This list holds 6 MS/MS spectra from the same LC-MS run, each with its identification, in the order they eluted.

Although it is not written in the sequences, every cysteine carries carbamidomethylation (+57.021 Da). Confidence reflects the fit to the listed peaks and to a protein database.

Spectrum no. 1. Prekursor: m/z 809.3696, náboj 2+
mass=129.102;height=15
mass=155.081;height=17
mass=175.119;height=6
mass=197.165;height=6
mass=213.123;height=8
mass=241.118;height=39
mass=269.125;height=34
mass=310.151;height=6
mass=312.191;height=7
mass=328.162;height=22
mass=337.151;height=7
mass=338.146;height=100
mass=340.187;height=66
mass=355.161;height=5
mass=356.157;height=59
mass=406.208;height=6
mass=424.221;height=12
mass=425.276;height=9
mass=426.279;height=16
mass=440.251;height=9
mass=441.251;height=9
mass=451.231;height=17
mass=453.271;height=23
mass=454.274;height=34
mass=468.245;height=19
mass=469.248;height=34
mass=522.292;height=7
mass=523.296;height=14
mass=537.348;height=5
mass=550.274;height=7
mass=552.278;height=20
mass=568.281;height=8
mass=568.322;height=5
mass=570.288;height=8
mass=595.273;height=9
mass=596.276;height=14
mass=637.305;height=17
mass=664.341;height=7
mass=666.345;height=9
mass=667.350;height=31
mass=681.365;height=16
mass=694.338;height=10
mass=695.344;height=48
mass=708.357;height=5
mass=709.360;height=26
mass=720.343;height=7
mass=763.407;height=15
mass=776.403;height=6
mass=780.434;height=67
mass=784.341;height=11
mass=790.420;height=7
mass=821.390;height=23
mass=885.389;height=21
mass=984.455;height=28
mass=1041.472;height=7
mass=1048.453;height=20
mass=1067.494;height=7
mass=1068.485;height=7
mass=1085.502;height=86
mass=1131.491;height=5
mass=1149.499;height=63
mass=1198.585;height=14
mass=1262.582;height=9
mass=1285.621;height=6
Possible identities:
- [+26.0157]-AGNSITYTM[+15.9949]SNFNR | good
Mass error: -0.4 ppm
Fragment matches: 155.081 b2, 175.119 y1, 269.125 b3, 328.162 a4, 338.146 b4-H2O, 356.157 b4, 451.231 b5-H2O, 550.274 y4, 552.278 b6-H2O, 570.288 b6, 637.305 y5, 720.343 y6-CH4SO, 784.341 y6, 821.390 y7-CH4SO, 885.389 y7, 984.455 y8-CH4SO, 1048.453 y8, 1085.502 y9-CH4SO, 1131.491 y9-H2O, 1149.499 y9, 1198.585 y10-CH4SO, 1262.582 y10, 1285.621 y11-CH4SO

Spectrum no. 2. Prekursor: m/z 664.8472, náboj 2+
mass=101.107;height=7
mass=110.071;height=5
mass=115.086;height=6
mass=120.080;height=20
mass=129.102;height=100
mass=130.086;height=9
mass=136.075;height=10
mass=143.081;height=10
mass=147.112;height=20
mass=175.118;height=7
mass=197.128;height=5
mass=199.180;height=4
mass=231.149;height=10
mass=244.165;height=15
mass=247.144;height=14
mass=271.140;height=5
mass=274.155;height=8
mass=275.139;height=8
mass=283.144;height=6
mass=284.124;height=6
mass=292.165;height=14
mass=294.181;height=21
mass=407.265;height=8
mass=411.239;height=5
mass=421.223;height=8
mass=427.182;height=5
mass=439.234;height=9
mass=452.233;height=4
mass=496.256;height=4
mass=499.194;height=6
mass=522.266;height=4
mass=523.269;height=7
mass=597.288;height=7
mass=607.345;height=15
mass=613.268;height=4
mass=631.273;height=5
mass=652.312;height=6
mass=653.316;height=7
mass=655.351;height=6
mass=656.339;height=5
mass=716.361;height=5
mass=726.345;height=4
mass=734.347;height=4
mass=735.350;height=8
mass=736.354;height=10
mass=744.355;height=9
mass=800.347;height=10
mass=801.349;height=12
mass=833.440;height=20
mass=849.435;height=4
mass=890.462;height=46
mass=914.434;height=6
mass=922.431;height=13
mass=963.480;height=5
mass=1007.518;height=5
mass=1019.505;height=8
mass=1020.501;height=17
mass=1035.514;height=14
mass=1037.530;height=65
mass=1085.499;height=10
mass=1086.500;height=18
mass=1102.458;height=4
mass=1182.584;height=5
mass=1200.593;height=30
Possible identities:
- KYFGPEGE[+14.0157]LFK | good
Mass error: -1.0 ppm
Fragment matches: 101.107 a1, 120.080 imm(F), 129.102 y1-H2O, 130.086 y1-NH3, 136.075 imm(Y), 147.112 y1, 274.155 b2-H2O, 275.139 b2-NH3, 284.124 internal-GPE, 292.165 b2, 294.181 y2, 407.265 y3, 411.239 a3, 421.223 b3-H2O, 427.182 internal-PEGE[+14.0157], 439.234 b3, 496.256 b4, 607.345 y5, 656.339 prec-NH3^2, 833.440 y7, 890.462 y8, 922.431 b8, 1007.518 a9, 1020.501 y9-NH3, 1035.514 b9, 1037.530 y9, 1182.584 b10, 1200.593 y10

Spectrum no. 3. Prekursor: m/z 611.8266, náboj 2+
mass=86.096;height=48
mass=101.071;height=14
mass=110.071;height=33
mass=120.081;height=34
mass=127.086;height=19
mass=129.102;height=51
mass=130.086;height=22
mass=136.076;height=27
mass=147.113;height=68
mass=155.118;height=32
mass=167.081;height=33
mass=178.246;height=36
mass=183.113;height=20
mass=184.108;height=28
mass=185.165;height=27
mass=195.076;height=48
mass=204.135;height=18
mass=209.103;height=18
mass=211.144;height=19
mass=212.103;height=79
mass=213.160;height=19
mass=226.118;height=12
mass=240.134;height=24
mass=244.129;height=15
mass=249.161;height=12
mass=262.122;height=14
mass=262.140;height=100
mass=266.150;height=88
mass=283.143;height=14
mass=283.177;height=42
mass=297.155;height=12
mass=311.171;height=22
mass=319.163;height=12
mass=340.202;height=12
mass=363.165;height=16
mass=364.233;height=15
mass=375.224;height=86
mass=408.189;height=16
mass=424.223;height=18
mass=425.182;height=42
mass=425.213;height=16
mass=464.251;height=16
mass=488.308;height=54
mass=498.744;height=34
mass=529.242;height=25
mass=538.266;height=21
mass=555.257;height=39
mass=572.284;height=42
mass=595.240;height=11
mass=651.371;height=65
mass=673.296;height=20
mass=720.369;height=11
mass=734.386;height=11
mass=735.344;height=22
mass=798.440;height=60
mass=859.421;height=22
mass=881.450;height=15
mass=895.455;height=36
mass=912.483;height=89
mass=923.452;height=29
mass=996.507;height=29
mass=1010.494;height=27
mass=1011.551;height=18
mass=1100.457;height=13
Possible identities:
- [+26.0157]-QGVNFYIIDK | good
Mass error: -0.6 ppm
Fragment matches: 86.096 imm(L/I), 101.071 imm(Q), 120.081 imm(F), 127.086 a1, 129.102 y1-H2O, 130.086 y1-NH3, 136.076 imm(Y), 147.113 y1, 184.108 a2, 195.076 b2-NH3, 212.103 b2, 244.129 y2-H2O, 262.140 y2, 283.177 a3, 311.171 b3, 375.224 y3, 408.189 b4-NH3, 424.223 internal-FYI, 425.182 internal-NFY, 425.213 b4, 488.308 y4, 538.266 internal-NFYI, 555.257 b5-NH3, 572.284 b5, 651.371 y5, 735.344 b6, 798.440 y6, 895.455 y7-NH3, 912.483 y7, 1011.551 y8

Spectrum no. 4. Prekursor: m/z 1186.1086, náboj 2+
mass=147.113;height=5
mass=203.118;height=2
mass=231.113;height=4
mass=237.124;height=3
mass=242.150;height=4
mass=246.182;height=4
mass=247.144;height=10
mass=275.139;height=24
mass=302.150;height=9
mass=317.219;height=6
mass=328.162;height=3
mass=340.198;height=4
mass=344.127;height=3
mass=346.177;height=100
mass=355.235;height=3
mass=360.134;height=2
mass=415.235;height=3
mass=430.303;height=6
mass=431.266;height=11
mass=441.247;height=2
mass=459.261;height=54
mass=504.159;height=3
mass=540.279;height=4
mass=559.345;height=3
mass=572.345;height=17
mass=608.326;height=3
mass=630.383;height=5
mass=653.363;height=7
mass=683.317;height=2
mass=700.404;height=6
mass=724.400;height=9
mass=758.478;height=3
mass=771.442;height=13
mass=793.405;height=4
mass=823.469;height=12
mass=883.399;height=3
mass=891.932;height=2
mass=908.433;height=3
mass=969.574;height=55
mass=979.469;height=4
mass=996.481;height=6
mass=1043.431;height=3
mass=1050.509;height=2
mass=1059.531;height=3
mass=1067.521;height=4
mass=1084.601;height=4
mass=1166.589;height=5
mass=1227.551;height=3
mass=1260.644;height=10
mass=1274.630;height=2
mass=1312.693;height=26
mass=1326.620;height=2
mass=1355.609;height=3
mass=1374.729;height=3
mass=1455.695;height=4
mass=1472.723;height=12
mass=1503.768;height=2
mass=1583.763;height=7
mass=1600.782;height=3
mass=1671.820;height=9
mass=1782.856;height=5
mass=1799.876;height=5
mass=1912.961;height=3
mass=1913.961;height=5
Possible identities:
- [+26.0157]-TFAIIQAQCPMDPNKAEIAVK | good
Mass error: -2.1 ppm
Fragment matches: 147.113 y1, 242.150 internal-IQ, 246.182 y2, 247.144 a2, 275.139 b2, 317.219 y3, 328.162 b3-H2O, 340.198 internal-PNK, 344.127 internal-PMD, 346.177 b3, 355.235 internal-IIQ, 360.134 internal-AQC, 430.303 y4, 431.266 a4, 441.247 b4-H2O, 459.261 b4, 504.159 internal-CPMD, 540.279 internal-PNKAE, 559.345 y5, 572.345 b5, 608.326 y11^2, 630.383 y6, 653.363 internal-PNKAEI, 683.317 internal-PMDPNK, 700.404 b6, 758.478 y7, 771.442 b7, 891.932 y16-NH3^2, 969.574 y9, 1059.531 b9, 1084.601 y10, 1312.693 y12, 1455.695 y13-NH3, 1472.723 y13, 1583.763 y14-NH3, 1600.782 y14, 1671.820 y15, 1782.856 y16-NH3, 1799.876 y16, 1912.961 y17, 1913.961 y17 iso1

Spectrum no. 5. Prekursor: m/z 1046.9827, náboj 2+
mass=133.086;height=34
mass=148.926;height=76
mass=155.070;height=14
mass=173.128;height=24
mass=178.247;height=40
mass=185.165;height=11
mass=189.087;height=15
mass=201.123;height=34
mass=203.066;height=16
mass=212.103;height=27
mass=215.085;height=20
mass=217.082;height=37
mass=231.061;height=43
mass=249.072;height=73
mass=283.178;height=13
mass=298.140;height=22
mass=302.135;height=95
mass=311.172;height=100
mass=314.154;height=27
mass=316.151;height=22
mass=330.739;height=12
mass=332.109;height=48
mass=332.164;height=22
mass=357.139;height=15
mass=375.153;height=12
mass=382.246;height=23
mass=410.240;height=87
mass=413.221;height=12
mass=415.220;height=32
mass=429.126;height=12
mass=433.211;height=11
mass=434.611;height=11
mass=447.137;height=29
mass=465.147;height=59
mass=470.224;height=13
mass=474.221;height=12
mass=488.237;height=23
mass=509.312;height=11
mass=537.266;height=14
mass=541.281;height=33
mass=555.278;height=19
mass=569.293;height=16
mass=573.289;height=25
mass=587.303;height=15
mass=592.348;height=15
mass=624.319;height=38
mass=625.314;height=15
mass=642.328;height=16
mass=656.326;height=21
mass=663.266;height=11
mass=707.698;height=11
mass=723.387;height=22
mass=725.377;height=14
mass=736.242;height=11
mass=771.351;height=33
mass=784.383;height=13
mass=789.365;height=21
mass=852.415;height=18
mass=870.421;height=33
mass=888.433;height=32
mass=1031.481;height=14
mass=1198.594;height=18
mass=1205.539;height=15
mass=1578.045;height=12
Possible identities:
- SDVLGTTDVPNVVMTVTDDD | good
Mass error: -0.5 ppm
Fragment matches: 203.066 b2, 231.061 y2-H2O, 249.072 y2, 298.140 internal-TDV-H2O, 302.135 b3, 311.172 internal-VPN, 314.154 internal-VMT-H2O, 316.151 internal-TDV, 332.109 internal-TDD, 332.164 internal-VMT, 375.153 internal-GTTD, 410.240 internal-VPNV, 415.220 b4, 433.211 internal-MTVT, 447.137 y4-H2O, 465.147 y4, 541.281 internal-PNVVM, 555.278 b6-H2O, 573.289 b6, 642.328 internal-PNVVMT, 656.326 b7-H2O, 771.351 b8-H2O, 789.365 b8, 870.421 b9-H2O, 888.433 b9, 1198.594 b12, 1205.539 y11

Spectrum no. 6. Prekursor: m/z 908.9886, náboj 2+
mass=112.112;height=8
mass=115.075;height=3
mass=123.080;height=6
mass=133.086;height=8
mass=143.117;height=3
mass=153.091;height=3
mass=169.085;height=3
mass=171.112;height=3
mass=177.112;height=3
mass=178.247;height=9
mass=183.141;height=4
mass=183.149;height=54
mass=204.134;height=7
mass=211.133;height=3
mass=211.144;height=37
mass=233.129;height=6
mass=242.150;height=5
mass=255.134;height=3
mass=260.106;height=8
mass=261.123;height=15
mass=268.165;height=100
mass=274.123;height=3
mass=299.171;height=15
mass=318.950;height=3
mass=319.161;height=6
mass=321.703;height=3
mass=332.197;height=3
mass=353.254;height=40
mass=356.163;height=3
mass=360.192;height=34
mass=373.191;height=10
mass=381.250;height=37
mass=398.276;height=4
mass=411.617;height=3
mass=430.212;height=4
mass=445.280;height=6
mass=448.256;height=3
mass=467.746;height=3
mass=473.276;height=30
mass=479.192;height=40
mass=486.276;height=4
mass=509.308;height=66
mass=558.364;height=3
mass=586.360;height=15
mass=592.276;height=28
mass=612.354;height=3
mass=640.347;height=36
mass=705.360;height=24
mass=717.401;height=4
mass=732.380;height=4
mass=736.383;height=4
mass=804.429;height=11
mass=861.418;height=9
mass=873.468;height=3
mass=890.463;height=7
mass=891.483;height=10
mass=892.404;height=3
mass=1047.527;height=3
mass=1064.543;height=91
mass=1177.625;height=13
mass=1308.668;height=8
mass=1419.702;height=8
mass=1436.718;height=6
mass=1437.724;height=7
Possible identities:
- [+26.0157]-ALGIQMIPYVLICDGK | good
Mass error: -0.0 ppm
Fragment matches: 143.117 internal-LG-CO, 171.112 internal-LG, 183.149 a2, 204.134 y2, 211.144 b2, 233.129 internal-PY-CO, 242.150 internal-IQ, 260.106 internal-QM, 261.123 internal-PY, 268.165 b3, 274.123 internal-IC, 299.171 internal-GIQ, 319.161 y3, 353.254 a4, 360.192 internal-PYV, 373.191 internal-IQM, 381.250 b4, 430.212 internal-GIQM, 473.276 internal-IPYV, 479.192 y4, 486.276 internal-IQMI, 509.308 b5, 586.360 internal-PYVLI, 592.276 y5, 612.354 a6, 640.347 b6, 705.360 y6, 804.429 y7, 1047.527 y9-NH3, 1064.543 y9, 1177.625 y10, 1308.668 y11, 1419.702 y12-NH3, 1436.718 y12, 1437.724 y12 iso1

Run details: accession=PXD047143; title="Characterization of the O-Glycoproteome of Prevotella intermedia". Organism(s): Prevotella intermedia ATCC 25611 = DSM 20706. Experimental condition: strain: ATCC 25611. Protease used: trypsin. Data acquired on Orbitrap Fusion Lumos.